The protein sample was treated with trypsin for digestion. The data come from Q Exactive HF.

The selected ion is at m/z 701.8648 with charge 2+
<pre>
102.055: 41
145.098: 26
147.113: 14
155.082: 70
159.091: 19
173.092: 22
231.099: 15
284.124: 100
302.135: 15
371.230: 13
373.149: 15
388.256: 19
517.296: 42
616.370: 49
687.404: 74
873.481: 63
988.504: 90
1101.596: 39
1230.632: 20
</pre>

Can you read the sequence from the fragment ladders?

The precursor at m/z 701.8648 with charge 2+ has a neutral mass of 1401.715 Da.

Starting from water plus a proton (19.018), the y series reads from the C-terminus:
y1 147.113: +128.095 = K
y3 388.256: +241.143 = a gap (could be L/I + Q, in either order)
y4 517.296: +129.040 = E
y5 616.370: +99.074 = V
y6 687.404: +71.034 = A
y7 873.481: +186.077 = W
y8 988.504: +115.023 = D
y9 1101.596: +113.092 = L/I
y10 1230.632: +129.036 = E
Interval from the last y ion to the full peptide (MH+): 172.09 = a gap (could be A + T, in either order)

In the b series, reading runs from the N-terminus and begins at a proton (1.007):
b2 173.092: +172.085 = a gap (could be A + T, in either order)
b3 302.135: +129.043 = E

Reading, N- to C-terminus: {172.085}ELDWAVE{241.143}K (unresolved stretches are given as masses). Any L could be I.

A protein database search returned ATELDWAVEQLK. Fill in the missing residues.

172.085 Da is AT, whose residues add up to 172.085.
241.143 Da is QL, whose residues add up to 241.143.
The peptide's calculated mass is 1401.714 Da.

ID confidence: very likely
Competing matches: ATEIDWAVEQLK (long shot)
Peak annotations for the leading candidate:
m/z 284.124: b3-H2O
m/z 988.504: y8
m/z 687.404: y6
m/z 155.082: b2-H2O
m/z 873.481: y7
m/z 616.370: y5
m/z 517.296: y4
m/z 102.055: immonium E
m/z 1101.596: y9
m/z 145.098: a2
m/z 173.092: b2
m/z 1230.632: y10
m/z 159.091: immonium W
m/z 388.256: y3
m/z 231.099: int(TE)
m/z 373.149: int(DWA)
m/z 302.135: b3
m/z 147.113: y1
m/z 371.230: y3-NH3